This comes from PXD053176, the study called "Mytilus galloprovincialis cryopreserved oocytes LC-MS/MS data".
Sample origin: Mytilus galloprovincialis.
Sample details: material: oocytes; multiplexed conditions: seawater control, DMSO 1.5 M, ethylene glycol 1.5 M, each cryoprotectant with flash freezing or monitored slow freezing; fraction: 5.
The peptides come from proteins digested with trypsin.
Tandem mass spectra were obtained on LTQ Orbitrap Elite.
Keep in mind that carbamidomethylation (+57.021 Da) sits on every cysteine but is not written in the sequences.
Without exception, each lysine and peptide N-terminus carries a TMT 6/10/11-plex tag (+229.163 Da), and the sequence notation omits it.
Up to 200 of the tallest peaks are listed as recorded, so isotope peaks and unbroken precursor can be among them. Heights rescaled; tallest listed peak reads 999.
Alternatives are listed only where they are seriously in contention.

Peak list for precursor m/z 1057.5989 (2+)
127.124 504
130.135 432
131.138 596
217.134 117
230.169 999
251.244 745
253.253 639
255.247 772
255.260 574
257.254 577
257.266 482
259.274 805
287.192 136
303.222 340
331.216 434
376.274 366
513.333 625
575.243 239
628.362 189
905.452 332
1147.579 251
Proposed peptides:
1. TPFTNDIEIIIDHK - 0.90
Modifications: only the fixed ones; Elemental formula: C91[13C]8H158N20[15N]2O28; Calculated mass: 2113.1825 Da; Matched intensity: 52%; Order taken from the database: P2-D6, I7-E8
Fragment assignments:
mz,ion
376.274,y1
513.333,y2
628.362,y3
331.216,b1
905.452,b6
1147.579,b8
303.222,a1
575.243,int(PFTND)
230.169,cleaved tag
127.124,tag reporter
130.135,tag reporter
131.138,tag reporter